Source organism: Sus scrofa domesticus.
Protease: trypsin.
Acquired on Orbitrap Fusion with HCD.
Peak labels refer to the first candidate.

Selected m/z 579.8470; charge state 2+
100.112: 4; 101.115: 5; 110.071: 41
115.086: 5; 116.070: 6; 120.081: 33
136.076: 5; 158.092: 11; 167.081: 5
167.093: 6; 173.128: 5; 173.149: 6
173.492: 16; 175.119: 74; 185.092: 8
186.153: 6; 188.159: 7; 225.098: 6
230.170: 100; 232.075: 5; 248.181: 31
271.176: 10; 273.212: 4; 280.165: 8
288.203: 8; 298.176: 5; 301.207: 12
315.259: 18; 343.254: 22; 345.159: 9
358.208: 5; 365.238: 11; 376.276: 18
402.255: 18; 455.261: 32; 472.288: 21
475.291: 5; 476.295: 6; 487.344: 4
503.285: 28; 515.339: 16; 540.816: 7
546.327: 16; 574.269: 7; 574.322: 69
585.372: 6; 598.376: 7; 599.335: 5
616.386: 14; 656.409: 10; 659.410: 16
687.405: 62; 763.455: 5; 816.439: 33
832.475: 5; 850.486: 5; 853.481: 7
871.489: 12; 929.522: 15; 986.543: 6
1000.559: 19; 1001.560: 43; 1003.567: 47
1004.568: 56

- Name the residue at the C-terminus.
  Arginine, symbol R.

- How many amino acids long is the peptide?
  The peptide is 8 residues long.

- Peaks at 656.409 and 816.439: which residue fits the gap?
  Spacing 160.030 -> cysteine (C) with carbamidomethylation, residue mass 160.031.

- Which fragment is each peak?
  175.119: y1 +R
288.203: y2 +L
472.288: y4 +PS
585.372: y5 +I
656.409: y6 +A
816.439: y7 +C[Carbamidomethyl]
343.254: b1 +[TMT6plex]-L
503.285: b2 +C[Carbamidomethyl]
574.322: b3 +A
687.405: b4 +I
871.489: b6 +PS
158.092: y1-NH3
271.176: y2-NH3
358.208: y3-NH3
455.261: y4-NH3
853.481: b6-H2O
315.259: a1
475.291: a2
546.327: a3
659.410: a4
167.081: PS-H2O internal
185.092: PS internal
232.075: C[Carbamidomethyl]A internal
280.165: IPS-H2O internal
298.176: IPS internal
345.159: C[Carbamidomethyl]AI internal
230.170: tag ion

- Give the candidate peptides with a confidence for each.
  [TMT6plex]-LC[Carbamidomethyl]AIPSLR
Match confidence: very high

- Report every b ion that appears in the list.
  b1, b2, b3, b4 and b6.

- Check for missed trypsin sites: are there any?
  The peptide contains none.

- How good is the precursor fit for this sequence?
  The deviation from the calculated m/z of 579.8470 is +0.1 ppm.

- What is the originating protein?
  Albumin (ALB, P08835), residues 98 to 105 (not unique: other genes encoding it, 26).